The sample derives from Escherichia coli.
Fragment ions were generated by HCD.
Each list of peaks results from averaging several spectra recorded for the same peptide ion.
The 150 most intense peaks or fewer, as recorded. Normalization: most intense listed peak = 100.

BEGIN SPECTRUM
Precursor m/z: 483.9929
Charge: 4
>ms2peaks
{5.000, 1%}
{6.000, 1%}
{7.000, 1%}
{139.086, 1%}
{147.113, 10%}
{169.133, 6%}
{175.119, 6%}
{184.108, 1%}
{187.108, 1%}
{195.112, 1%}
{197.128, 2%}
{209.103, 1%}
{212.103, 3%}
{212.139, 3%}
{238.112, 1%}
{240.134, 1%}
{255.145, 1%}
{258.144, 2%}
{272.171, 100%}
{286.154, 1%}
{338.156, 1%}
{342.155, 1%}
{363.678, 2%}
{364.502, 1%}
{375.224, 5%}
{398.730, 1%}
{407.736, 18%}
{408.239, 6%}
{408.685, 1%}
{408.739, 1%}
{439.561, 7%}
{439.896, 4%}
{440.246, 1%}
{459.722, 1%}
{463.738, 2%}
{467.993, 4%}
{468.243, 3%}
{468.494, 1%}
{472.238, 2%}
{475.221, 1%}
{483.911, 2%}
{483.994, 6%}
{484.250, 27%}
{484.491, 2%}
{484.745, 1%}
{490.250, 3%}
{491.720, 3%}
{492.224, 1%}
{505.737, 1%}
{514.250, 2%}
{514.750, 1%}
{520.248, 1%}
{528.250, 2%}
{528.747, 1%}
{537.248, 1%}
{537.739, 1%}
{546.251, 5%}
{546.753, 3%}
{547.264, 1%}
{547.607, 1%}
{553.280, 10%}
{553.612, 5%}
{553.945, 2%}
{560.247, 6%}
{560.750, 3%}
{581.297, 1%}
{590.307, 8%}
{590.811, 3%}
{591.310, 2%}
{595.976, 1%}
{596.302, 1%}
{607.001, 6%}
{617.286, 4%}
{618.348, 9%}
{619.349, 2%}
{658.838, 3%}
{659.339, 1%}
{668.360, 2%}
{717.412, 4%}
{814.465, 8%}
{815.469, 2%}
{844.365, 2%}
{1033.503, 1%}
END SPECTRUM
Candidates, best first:
- M[Oxidation]KFGHHGGNHPVKDVEK [confident]
Explained intensity: 45%; Protein's organism: Escherichia coli; Order not shown by the fragments: K2-H5, G7-N9, V15-E16
Annotation: y7 2+ at 407.74; b5-CH4SO at 553.28; y1 at 147.11; y5 at 618.35; y11 2+ at 590.31; y7 at 814.47; y12 3+ at 439.56; y7 2+ M+1 at 408.24; p 4+ at 483.99; b10 2+ at 560.25; internal PV-CO at 169.13; y3 at 375.22; b5 at 617.29; y6 at 717.41; p-CH4SO 4+ at 467.99; y12 3+ M+1 at 439.90; b2-CH4SO at 212.14; y11 2+ M+1 at 590.81; y12 2+ at 658.84; b9 2+ at 491.72; y4 at 490.25; p-CH4SO 4+ M+1 at 468.24; b10 2+ M+1 at 560.75; y11 2+ M+2 at 591.31; y7 M+1 at 815.47; y2-H2O at 258.14; internal PV at 197.13; internal PVKDVE at 668.36; y5 M+1 at 619.35; y4-H2O at 472.24; b14 3+ at 520.25; internal PVKD at 440.25; y12 2+ M+1 at 659.34; y16 3+ at 595.98; y16 3+ M+1 at 596.30; y11-H2O 2+ at 581.30; b9 2+ M+1 at 492.22; internal FGH at 342.16; y7 2+ M+2 at 408.74; y7-H2O 2+ at 398.73; p-CH4SO 4+ M+2 at 468.49